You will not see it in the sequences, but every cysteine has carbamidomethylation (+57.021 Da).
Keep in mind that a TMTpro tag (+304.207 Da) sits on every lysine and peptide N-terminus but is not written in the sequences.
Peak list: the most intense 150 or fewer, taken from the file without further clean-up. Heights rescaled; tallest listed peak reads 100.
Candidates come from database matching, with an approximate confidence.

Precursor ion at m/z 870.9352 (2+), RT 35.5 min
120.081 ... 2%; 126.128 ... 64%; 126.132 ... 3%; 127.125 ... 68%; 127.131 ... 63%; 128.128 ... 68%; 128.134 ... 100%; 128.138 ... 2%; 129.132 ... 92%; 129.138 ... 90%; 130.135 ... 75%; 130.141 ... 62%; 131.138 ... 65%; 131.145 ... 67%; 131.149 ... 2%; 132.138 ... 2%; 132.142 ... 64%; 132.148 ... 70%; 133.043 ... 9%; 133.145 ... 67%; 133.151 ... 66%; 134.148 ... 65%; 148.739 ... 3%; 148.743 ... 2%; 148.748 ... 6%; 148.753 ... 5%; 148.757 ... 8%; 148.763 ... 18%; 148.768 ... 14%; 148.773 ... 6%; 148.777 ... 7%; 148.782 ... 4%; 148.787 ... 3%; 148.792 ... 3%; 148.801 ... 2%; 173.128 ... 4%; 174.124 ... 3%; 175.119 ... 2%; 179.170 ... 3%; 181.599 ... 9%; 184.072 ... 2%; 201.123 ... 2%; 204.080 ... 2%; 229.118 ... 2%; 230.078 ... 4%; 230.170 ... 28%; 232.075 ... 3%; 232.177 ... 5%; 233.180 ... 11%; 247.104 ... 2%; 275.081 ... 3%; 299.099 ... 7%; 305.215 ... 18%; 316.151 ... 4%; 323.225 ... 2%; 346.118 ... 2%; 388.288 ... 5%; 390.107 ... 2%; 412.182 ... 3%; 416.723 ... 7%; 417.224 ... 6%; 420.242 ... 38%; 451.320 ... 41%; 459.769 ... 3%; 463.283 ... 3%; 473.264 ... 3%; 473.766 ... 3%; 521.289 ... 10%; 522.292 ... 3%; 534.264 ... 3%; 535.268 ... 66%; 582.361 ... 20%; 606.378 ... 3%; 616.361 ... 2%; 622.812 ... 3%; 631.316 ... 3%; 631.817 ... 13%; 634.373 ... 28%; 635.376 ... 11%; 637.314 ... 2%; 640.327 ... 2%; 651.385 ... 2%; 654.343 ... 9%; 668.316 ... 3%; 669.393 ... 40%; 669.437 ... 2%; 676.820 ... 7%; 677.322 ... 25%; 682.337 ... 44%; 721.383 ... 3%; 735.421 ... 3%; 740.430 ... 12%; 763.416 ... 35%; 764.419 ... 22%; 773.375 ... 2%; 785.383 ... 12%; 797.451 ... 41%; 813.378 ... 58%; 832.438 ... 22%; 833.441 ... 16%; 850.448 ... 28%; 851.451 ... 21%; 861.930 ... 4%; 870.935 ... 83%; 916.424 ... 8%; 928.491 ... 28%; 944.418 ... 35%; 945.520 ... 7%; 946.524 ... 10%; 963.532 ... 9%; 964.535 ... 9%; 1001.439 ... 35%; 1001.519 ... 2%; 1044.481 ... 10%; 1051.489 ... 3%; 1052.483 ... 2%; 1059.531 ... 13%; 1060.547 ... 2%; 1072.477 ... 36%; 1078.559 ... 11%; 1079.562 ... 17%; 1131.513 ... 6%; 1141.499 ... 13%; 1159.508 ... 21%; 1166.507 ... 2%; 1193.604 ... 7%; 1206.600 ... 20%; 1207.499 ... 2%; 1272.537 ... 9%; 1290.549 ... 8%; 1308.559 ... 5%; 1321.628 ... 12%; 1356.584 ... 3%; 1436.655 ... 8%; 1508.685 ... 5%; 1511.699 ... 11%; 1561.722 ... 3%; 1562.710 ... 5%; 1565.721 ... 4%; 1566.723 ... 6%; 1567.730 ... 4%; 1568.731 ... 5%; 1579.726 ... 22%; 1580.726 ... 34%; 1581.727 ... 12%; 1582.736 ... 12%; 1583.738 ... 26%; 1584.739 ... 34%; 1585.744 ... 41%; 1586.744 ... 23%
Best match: DDFMMGASMK
Est. probability: 99%
Elemental formula: C62[13C]14H123N13[15N]4O22S3; Theoretical neutral mass: 1739.8542 Da; Bond coverage: 9 of 9; Measured neutral mass: 1739.856 Da; Order not shown by the fragments: none
Identified fragments: 120.081 is immonium F; 126.128 is tag reporter; 126.132 is tag reporter; 127.125 is tag reporter; 127.131 is tag reporter; 128.128 is tag reporter; 128.134 is tag reporter; 128.138 is tag reporter; 129.132 is tag reporter; 129.138 is tag reporter; 130.135 is tag reporter; 130.141 is tag reporter; 131.138 is tag reporter; 131.145 is tag reporter; 131.149 is tag reporter; 132.138 is tag reporter; 132.142 is tag reporter; 132.148 is tag reporter; 133.145 is tag reporter; 133.151 is tag reporter; 134.148 is tag reporter; 305.215 is whole tag; 420.242 is b1; 451.320 is y1; 535.268 is b2; 582.361 is y2; 651.385 is y3-H2O; 654.343 is a3; 669.393 is y3; 682.337 is b3; 740.430 is y4; 785.383 is a4; 797.451 is y5; 813.378 is b4; 861.930 is prec-H2O^2; 870.935 is prec^2; 916.424 is a5; 928.491 is y6; 944.418 is b5; 1001.439 is b6; 1044.481 is a7; 1059.531 is y7; 1072.477 is b7; 1131.513 is a8; 1141.499 is b8-H2O; 1159.508 is b8; 1206.600 is y8; 1272.537 is b9-H2O; 1290.549 is b9; 1321.628 is y9

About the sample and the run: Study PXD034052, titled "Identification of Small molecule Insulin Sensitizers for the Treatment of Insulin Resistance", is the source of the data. Biological source: Mus musculus. Conditions of this sample: multiplex: pooled TMTpro-16plex channels of mixed experimental conditions. Protein digestion was performed with trypsin. MS2 spectra: HCD, acquired on Orbitrap Eclipse.